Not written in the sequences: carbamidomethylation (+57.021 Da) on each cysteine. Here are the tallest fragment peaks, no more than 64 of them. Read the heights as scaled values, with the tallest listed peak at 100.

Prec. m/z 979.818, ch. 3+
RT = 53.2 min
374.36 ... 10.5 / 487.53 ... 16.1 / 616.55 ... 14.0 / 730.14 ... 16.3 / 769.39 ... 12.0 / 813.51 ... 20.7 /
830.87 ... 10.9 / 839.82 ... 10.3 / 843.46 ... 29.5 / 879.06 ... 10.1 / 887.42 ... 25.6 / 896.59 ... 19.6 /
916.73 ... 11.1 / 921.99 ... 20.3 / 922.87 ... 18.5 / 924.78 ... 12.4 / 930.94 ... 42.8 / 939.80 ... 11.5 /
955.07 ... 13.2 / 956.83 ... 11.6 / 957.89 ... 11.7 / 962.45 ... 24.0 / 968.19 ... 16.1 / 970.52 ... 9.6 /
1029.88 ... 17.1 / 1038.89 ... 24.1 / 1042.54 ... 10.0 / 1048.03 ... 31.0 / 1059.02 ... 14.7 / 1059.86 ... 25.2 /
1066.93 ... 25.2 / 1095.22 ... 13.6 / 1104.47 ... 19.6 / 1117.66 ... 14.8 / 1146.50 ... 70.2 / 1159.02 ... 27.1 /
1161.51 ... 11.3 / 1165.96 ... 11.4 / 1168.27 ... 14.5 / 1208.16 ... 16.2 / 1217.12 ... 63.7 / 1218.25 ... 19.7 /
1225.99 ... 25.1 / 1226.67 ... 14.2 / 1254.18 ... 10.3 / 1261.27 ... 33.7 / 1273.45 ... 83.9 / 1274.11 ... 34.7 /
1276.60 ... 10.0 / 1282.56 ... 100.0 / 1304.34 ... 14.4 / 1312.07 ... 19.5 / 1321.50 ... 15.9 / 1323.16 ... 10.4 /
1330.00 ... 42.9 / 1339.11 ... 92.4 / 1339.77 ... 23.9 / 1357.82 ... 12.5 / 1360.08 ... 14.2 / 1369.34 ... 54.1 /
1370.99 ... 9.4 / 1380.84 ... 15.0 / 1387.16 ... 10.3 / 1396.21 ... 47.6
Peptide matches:
- SIDTSVTTGLMHQADSFSSELNEIINK (0.90)
Modified residues: none
Formula: C124H201N33O47S
Explained intensity: 55%
Cleavages seen: 17 of 26
Observed mass: 2936.432 Da
Order not fixed by the main ion series: S1-I2, S5-V6, G9-M11, H12-D15, S16-F17, S19-E20
Identified fragments:
374.36 ... 10.5 <y3> / 487.53 ... 16.1 <unassigned> / 616.55 ... 14.0 <unassigned> / 730.14 ... 16.3 <unassigned> / 769.39 ... 12.0 <unassigned> / 813.51 ... 20.7 <unassigned> /
830.87 ... 10.9 <unassigned> / 839.82 ... 10.3 <unassigned> / 843.46 ... 29.5 <y7> / 879.06 ... 10.1 <unassigned> / 887.42 ... 25.6 <b17-H2O++> / 896.59 ... 19.6 <b17++> /
916.73 ... 11.1 <y16++> / 921.99 ... 20.3 <unassigned> / 922.87 ... 18.5 <unassigned> / 924.78 ... 12.4 <unassigned> / 930.94 ... 42.8 <b18-H2O++> / 939.80 ... 11.5 <b18++> /
955.07 ... 13.2 <unassigned> / 956.83 ... 11.6 <unassigned> / 957.89 ... 11.7 <unassigned> / 962.45 ... 24.0 <unassigned> / 968.19 ... 16.1 <unassigned> / 970.52 ... 9.6 <unassigned> /
1029.88 ... 17.1 <unassigned> / 1038.89 ... 24.1 <y18++ or b20-H2O++> / 1042.54 ... 10.0 <y9-NH3> / 1048.03 ... 31.0 <b20++> / 1059.02 ... 14.7 <unassigned> / 1059.86 ... 25.2 <unassigned> /
1066.93 ... 25.2 <y19++> / 1095.22 ... 13.6 <unassigned> / 1104.47 ... 19.6 <b21++> / 1117.66 ... 14.8 <y20++> / 1146.50 ... 70.2 <y10> / 1159.02 ... 27.1 <unassigned> /
1161.51 ... 11.3 <b22++> / 1165.96 ... 11.4 <unassigned> / 1168.27 ... 14.5 <y21++> / 1208.16 ... 16.2 <unassigned> / 1217.12 ... 63.7 <b23-H2O++ or y22++> / 1218.25 ... 19.7 <unassigned> /
1225.99 ... 25.1 <b23++> / 1226.67 ... 14.2 <unassigned> / 1254.18 ... 10.3 <unassigned> / 1261.27 ... 33.7 <y23++> / 1273.45 ... 83.9 <unassigned> / 1274.11 ... 34.7 <unassigned> /
1276.60 ... 10.0 <y11-NH3> / 1282.56 ... 100.0 <b24++> / 1304.34 ... 14.4 <unassigned> / 1312.07 ... 19.5 <y24++> / 1321.50 ... 15.9 <unassigned> / 1323.16 ... 10.4 <unassigned> /
1330.00 ... 42.9 <unassigned> / 1339.11 ... 92.4 <b25++> / 1339.77 ... 23.9 <unassigned> / 1357.82 ... 12.5 <unassigned> / 1360.08 ... 14.2 <unassigned> / 1369.34 ... 54.1 <y25++> /
1370.99 ... 9.4 <unassigned> / 1380.84 ... 15.0 <y12> / 1387.16 ... 10.3 <b26-H2O++> / 1396.21 ... 47.6 <b26++>

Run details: Species in the dataset: Acetobacterium wieringae and Anaerotignum neopropionicum DSM 3847. Sample details: strain: Acetobacterium wieringae strain JM + Anaerotignum neopropionicum DSM 3847; material: cell pellet; treatment: carbon monoxide with 20 mM acetate; medium: basal medium with 1 mM formate, 0.1 g/L yeast extract, 20 mM acetate, CO/N2/CO2 (50:30:20) headspace; time: day 4; extract: SDS lysate, in-gel trypsin digest; fraction: gel slice 1. The digest was prepared with trypsin. Precursors were fragmented using CID; instrument: LTQ Orbitrap. MS2 resolution: low (0.5 m/z tolerance).